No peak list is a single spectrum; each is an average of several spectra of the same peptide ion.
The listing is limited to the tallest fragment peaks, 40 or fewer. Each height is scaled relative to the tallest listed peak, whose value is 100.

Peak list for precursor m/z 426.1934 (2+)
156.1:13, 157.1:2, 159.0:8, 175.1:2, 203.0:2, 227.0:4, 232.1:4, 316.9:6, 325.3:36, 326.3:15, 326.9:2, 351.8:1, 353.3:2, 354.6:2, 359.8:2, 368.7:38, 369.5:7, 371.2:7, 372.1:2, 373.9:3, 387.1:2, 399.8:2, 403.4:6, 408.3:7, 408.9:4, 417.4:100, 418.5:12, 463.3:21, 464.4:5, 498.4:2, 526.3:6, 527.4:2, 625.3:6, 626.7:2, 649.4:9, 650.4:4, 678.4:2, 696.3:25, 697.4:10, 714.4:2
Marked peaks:
p-H2O++: 417.4
y6++: 368.7
y5++: 325.3
b6+: 696.3
y4+: 463.3
y1+: 156.1
b6+ iso1: 697.4
y5+: 649.4
imm. W: 159.0
b3-H2O+: 371.2
b4+: 526.3
b5+: 625.3
y4+ iso1: 464.4
y5+ iso1: 650.4
b6-H2O+: 678.4
b3-H2O+ iso1: 372.1
b2+: 203.0
a2+: 175.1
b4+ iso1: 527.4
ID: DSWHVAH (99%)
PTMs: none | Bond coverage: 6 of 6 | Taxon: Escherichia coli | Order taken from the database: none

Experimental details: The specimen is from Escherichia coli. Which fragmentation method? CID. MS2 resolution: low (0.5 m/z tolerance).